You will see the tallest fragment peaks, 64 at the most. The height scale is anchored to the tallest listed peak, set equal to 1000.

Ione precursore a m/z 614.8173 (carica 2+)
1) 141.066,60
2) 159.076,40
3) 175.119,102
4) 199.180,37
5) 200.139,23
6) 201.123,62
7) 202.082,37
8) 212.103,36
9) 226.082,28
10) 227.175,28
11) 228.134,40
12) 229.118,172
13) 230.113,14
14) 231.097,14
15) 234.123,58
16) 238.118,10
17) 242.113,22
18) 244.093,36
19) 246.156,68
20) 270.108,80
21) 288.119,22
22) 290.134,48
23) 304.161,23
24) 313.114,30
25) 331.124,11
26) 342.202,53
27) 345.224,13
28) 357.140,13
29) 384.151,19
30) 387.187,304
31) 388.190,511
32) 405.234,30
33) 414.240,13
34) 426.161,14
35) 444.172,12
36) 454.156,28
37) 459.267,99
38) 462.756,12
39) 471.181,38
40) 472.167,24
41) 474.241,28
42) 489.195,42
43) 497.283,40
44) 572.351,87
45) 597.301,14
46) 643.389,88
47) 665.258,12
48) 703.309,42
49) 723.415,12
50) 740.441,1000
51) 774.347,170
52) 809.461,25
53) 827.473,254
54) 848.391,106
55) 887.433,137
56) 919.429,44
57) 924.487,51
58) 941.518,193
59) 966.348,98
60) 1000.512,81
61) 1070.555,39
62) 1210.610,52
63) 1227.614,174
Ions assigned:
b2-H2O	141.066
b2	159.076
y1	175.119
int(LN-CO)	200.139
int(NS)	202.082
int(EN-H2O)	226.082
int(LN)	228.134
int(TE)	231.097
int(EN)	244.093
y2	246.156
b3-H2O	270.108
b3	288.119
int(ENS-H2O)	313.114
int(ENS)	331.124
y3	345.224
b4-H2O	384.151
y8-H2O^2	405.234
y8^2	414.240
y4	459.267
b5-H2O	471.181
b5-NH3	472.167
b5	489.195
y5	572.351
y6	643.389
y7-NH3	723.415
y7	740.441
y8-H2O	809.461
y8	827.473
y9-NH3	924.487
y9	941.518
y10	1070.555
Peptide: GTENSPALNVAR, high
Chemical formula: C50H85N17O19
Theoretical neutral mass: 1227.6208 Da
Error: -0.6 ppm
Share of listed intensity explained: 52%
Cleavages seen: 10 of 11
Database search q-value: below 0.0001
Species: Mus musculus
Residues the ladder does not order: G1-T2

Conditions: Species: Mus musculus. The sample: material: RNA pull-down eluate from differentiated neuronal cell lysate; extract: desthiobiotinylated RNA affinity purification. Protease: trypsin. Measured on Q Exactive HF. Fragments with a clear isotope pattern were recalculated as singly charged ions.